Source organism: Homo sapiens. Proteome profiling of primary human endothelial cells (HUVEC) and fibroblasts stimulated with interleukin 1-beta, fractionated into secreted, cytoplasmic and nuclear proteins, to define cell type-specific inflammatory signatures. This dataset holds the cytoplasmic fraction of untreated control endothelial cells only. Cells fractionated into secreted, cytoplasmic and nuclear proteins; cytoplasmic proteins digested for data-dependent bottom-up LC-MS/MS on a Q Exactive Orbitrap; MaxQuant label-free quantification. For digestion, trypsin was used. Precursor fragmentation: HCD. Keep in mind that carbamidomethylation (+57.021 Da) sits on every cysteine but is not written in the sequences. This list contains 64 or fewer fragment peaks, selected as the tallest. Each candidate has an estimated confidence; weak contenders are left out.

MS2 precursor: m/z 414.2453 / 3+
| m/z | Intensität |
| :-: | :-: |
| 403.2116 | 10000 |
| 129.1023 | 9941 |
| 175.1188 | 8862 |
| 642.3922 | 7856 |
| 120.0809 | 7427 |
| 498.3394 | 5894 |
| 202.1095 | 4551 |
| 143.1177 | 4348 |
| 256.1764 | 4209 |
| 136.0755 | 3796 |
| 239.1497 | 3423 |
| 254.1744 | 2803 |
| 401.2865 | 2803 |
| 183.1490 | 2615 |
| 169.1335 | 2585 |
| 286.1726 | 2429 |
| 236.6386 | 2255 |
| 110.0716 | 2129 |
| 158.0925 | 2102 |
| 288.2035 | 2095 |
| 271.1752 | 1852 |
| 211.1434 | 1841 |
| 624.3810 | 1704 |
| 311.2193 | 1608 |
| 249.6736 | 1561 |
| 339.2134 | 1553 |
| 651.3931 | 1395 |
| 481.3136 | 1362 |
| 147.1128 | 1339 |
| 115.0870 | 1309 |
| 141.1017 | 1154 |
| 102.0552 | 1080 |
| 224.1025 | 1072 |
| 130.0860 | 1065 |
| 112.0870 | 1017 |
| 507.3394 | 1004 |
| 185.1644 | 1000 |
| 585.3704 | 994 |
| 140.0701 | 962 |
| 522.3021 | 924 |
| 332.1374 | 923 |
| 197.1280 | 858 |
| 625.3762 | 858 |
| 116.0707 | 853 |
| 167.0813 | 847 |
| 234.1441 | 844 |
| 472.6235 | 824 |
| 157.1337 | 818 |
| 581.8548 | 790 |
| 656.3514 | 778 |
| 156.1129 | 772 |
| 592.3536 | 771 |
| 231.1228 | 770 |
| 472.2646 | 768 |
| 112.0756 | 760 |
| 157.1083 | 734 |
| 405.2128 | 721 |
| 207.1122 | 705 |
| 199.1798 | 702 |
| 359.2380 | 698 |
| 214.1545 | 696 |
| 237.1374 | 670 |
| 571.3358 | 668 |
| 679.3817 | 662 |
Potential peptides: {"VRM[+15.9949]PVGSPLLR": "very strong"}
Formula: C54H97N17O14S; Error: +1.5 ppm; Matched intensity: 58%; Backbone bonds with an ion: 8 of 10; Protein match: Large ribosomal subunit protein mL66 (MRPS18A, Q9NVS2); Location: 172-182; Species: Homo sapiens; Observed mass: 1239.714 Da
Labelled peaks: Imm-R-NH3 at 112.0870, b2-NH3++ at 120.0809, y1-H2O at 157.1083, y1-NH3 at 158.0925, internal PV-CO at 169.1335, y1 at 175.1188, internal PL-CO at 183.1490, internal PV at 197.1280, b3++ at 202.1095, internal PL at 211.1434, b2-NH3 at 239.1497, y4++ at 249.6736, b2 at 256.1764, y2-NH3 at 271.1752, y2 at 288.2035, b3-CH4SO at 339.2134, y3 at 401.2865, b3 at 403.2116, y4-NH3 at 481.3136, y4 at 498.3394, y5 at 585.3704, b6-CH4SO at 592.3536, y6-H2O at 624.3810, y6 at 642.3922, b6 at 656.3514